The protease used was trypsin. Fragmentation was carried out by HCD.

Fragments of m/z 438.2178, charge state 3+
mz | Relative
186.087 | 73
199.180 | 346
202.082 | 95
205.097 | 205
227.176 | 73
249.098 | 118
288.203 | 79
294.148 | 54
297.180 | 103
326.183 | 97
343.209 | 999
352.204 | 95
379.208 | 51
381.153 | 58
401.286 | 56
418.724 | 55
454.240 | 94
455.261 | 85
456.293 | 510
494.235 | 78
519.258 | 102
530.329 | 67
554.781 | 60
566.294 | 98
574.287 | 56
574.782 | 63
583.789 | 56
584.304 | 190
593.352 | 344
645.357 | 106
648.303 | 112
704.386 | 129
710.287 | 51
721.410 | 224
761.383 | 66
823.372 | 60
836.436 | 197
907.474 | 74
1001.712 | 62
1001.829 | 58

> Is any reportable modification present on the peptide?
Negative.

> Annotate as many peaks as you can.
186.09 int(NA) | 202.08 int(SN) | 205.10 b2 | 297.18 y5 2+ | 326.18 y3-NH3 | 343.21 y3 | 379.21 int(QHL) | 381.15 int(DQH) | 418.72 y7 2+ | 454.24 y8 2+ | 456.29 y4 | 494.24 int(DQHL) | 554.78 y10 2+ | 574.29 y11-H2O 2+ | 574.78 y11-NH3 2+ | 593.35 y5 | 704.39 y6-NH3 | 721.41 y6 | 836.44 y7 | 907.47 y8

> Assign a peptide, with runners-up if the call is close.
FGSNADQHLPAR
Match probability: 0.99

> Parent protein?
DNA polymerase III subunit gamma/tau (dnaZX, Q8KCT6), residues 470 to 481.